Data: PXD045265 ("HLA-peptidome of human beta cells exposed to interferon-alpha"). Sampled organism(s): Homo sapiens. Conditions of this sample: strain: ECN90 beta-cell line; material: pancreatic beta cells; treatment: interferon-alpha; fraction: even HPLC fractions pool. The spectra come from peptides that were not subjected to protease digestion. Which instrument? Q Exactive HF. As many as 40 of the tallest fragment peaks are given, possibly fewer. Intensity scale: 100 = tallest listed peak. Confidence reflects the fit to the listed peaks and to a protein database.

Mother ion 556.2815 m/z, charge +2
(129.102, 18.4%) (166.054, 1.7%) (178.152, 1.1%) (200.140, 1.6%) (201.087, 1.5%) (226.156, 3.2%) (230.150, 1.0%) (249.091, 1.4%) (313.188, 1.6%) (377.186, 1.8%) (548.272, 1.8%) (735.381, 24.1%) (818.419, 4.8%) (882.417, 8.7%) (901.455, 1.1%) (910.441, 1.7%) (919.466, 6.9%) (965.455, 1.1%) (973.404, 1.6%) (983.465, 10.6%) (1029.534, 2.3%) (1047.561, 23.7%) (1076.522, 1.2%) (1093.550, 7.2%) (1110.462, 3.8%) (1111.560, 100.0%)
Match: KTM(+15.99)PTTFNR
Chance of being right: 0.90
PTMs: oxidation on M3
Chemical formula: C47H78N14O15S
Monoisotopic mass: 1110.5492 Da
Mass error: -0.7 ppm
Backbone bonds with an ion: 3 of 8
Taxon: Homo sapiens
Order not fixed by the main ion series: P4-R9
Annotation:
1111.56: prec
735.38: y6
983.47: y8
882.42: y7
919.47: y8-CH4SO
818.42: y7-CH4SO
377.19: b3
313.19: b3-CH4SO
965.46: y8-H2O
230.15: b2